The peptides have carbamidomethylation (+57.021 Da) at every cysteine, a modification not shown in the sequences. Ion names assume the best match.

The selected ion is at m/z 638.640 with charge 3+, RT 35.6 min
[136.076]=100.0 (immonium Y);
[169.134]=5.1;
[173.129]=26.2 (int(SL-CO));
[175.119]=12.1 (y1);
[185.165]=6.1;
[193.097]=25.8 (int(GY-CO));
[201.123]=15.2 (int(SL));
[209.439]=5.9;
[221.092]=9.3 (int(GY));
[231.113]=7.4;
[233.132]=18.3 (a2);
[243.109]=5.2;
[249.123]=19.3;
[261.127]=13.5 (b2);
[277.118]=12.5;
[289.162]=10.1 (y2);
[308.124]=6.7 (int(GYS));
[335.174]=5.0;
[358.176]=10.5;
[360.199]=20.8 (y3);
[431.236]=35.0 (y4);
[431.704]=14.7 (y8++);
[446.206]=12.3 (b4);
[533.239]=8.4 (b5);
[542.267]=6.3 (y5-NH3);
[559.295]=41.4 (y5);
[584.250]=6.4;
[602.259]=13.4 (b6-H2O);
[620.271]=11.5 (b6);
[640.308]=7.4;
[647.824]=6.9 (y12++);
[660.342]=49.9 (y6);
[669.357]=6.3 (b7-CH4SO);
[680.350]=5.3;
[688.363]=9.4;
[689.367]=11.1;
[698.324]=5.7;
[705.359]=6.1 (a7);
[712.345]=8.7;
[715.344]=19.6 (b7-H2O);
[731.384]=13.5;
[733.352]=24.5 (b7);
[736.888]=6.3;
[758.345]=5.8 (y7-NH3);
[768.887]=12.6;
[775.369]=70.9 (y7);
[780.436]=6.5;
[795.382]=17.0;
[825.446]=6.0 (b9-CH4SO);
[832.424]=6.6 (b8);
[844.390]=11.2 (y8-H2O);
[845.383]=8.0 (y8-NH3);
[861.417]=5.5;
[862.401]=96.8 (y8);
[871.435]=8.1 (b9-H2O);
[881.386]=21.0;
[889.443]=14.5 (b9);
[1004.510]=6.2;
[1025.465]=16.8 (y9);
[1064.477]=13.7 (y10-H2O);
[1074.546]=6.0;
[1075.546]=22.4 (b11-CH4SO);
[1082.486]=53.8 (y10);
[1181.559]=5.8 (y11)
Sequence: M[Oxidation]LGQSSLVGYSN[Deamidated]TQAANR (confidence 99%)
Modified residues: oxidation on M1 and deamidation on N12 | Elemental formula: C78H128N24O30S | Theoretical neutral mass: 1912.8949 Da | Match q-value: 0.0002 | From protein: Phycobilisome 8.9 kDa linker polypeptide, phycocyanin-associated, rod (cpcD, P73202) | Organism: Synechocystis sp. | Stretches of unproven order: M1-L2, G3-Q4

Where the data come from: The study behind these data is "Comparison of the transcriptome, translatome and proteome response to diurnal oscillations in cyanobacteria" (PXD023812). Organism: Synechocystis sp. PCC 6803 substr. GT-I. Sample details: strain: PCC 6803 substrain GT-I; material: cells; medium: BG-11; setting: turbidostat photobioreactor, artificial day-night light regime, 7% CO2. The peptides come from proteins digested with trypsin. Mass spectrometer Q Exactive HF, fragmentation HCD.